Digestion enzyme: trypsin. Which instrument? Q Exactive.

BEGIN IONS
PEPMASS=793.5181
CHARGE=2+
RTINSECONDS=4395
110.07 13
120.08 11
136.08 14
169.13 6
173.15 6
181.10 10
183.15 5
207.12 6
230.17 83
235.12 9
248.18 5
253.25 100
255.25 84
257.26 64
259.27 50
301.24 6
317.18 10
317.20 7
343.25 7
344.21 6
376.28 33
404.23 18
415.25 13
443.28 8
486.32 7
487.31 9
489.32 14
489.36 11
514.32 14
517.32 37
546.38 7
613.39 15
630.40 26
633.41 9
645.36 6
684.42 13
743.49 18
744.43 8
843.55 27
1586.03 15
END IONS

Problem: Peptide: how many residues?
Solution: The peptide is 11 residues long.

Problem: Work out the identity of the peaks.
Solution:
- y1, 376.28
- y2, 489.36
- y3, 546.38
- y4, 633.41
- y6, 843.55
- b1, 317.20
- b2, 404.23
- b3, 517.32
- b4, 630.40
- b5, 743.49
- a3, 489.32
- prec, 1586.03
- tag ion, 230.17

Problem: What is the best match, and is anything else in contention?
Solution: (tmt)-SSIILPLSGLK(tmt)
Confidence in the match: high, 99%

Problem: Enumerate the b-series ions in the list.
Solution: b1, b2, b3, b4 and b5.